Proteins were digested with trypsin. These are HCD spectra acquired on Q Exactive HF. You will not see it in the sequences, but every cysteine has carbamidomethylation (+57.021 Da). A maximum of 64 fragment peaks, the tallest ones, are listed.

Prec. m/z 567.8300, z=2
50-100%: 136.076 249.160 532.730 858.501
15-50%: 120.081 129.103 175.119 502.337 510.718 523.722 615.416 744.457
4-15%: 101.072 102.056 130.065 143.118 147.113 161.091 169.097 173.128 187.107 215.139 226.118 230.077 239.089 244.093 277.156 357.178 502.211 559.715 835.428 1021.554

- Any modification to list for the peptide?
  No modifications to list.

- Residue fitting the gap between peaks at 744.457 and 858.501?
  A residue mass of 114.043, that of asparagine (N), matches the observed gap of 114.044.

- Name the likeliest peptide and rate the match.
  {"LYNEIIITR": 0.99}

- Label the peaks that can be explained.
  102.056 imm E, 136.076 imm Y, 175.119 y1, 215.139 int. IT, 244.093 int. NE, 249.160 a2, 277.156 b2, 357.178 int. NEI, 502.337 y4, 615.416 y5, 744.457 y6, 858.501 y7, 1021.554 y8

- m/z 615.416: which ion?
  The peak at m/z 615.416 comes from y5, that is, the last 5 residues (IIITR), charge 1+.

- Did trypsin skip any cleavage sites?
  No site was missed.

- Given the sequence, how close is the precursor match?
  The calculated m/z is 567.8295, so the error is +0.9 ppm.

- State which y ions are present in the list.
  y1, y4, y5, y6, y7 and y8.